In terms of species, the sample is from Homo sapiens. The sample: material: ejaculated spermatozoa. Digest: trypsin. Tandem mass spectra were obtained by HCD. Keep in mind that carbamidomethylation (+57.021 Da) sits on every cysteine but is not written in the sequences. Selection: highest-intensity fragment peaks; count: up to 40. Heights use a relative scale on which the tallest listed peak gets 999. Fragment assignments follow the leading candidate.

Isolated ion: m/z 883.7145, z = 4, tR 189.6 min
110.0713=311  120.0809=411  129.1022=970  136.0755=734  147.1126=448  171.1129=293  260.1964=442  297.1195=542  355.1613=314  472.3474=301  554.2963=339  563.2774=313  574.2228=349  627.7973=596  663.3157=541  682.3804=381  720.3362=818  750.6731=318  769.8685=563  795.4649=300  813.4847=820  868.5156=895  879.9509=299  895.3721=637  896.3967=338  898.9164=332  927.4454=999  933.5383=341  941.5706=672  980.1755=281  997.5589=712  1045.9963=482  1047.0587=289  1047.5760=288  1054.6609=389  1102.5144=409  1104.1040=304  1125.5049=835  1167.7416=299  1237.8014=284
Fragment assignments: 927.45 -> b8, 129.10 -> y1-H2O, 868.52 -> y15(2+), 813.48 -> y7, 720.34 -> b13(2+), 997.56 -> y17(2+), 941.57 -> y8, 627.80 -> b11(2+), 769.87 -> b14(2+), 663.32 -> b12(2+), 147.11 -> y1, 260.20 -> y2, 1054.66 -> y9, 682.38 -> int(PEQTLL), 554.30 -> b5, 898.92 -> b16(2+), 355.16 -> int(PEQ), 563.28 -> b10(2+), 1104.10 -> y19(2+), 472.35 -> y4, 795.46 -> y7-H2O, 1167.74 -> y10
Proposed sequence: GRKPDCVNPTEANVEEPEQTLLIKPEDIVLK (prob. 99%)
Precursor error: -0.0 ppm
Matched intensity: 61%
Source protein: EF-hand domain-containing family member B (EFHB, Q8N7U6)
Residues: 645-675
Neutral mass: 3530.829 Da
Order not shown by the fragments: G1-D5, C6-N8, P9-T10, P17-L21, P25-D27, I28-V29